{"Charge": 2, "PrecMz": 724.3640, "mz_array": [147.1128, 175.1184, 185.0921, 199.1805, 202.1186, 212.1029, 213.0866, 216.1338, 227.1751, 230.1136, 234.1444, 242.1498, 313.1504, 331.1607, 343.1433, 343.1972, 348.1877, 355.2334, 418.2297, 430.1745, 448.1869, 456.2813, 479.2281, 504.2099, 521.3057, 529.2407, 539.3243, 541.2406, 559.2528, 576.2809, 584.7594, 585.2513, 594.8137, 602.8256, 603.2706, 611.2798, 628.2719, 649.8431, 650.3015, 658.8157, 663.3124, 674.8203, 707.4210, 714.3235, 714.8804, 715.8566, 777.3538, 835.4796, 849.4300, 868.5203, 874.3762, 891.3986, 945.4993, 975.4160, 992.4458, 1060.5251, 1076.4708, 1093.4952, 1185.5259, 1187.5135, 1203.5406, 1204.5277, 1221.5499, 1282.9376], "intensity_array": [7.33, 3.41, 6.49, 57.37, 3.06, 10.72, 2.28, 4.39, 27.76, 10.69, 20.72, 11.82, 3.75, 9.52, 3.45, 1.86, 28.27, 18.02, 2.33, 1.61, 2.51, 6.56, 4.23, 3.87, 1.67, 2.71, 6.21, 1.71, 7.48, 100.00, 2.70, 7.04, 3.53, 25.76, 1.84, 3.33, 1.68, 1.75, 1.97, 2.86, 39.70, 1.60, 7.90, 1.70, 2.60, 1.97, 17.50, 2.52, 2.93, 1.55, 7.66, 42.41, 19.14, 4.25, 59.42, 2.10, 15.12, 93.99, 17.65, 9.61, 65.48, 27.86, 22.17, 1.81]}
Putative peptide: LLQTTNNSPMNSK
Confidence: 99%
Monoisotopic mass: 1446.7137 Da | Matched intensity: 83% | Bond coverage: 11 of 12 | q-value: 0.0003 | Precursor neutral mass: 1446.713 Da | Residues whose order the peaks leave open: none
Assignments: y1 = 147.1128; internal-SP = 185.0921; a2 = 199.1805; internal-QT-CO = 202.1186; internal-QT-H2O = 212.1029; y2-H2O = 216.1338; b2 = 227.1751; internal-QT = 230.1136; y2 = 234.1444; internal-LQ = 242.1498; y3-NH3 = 331.1607; internal-PMN = 343.1433; internal-LQT = 343.1972; y3 = 348.1877; b3 = 355.2334; internal-NSPM = 430.1745; b4 = 456.2813; y4 = 479.2281; y5-NH3 = 559.2528; y5 = 576.2809; y11++ = 611.2798; y12-H2O++ = 658.8157; y6 = 663.3124; precursor-NH3++ = 715.8566; y7 = 777.3538; y8-NH3 = 874.3762; y8 = 891.3986; y9-NH3 = 975.4160; y9 = 992.4458; y10-NH3 = 1076.4708; y10 = 1093.4952; y11-H2O = 1203.5406; y11-NH3 = 1204.5277; y11 = 1221.5499

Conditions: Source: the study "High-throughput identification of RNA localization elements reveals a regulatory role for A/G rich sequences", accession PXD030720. The material is from Mus musculus. Sample details: material: RNA pull-down eluate from differentiated neuronal cell lysate; extract: desthiobiotinylated RNA affinity purification. The digesting enzyme was trypsin. Acquired on Q Exactive HF. Fragment m/z values are singly charged equivalents where a charge could be assigned, and as recorded otherwise.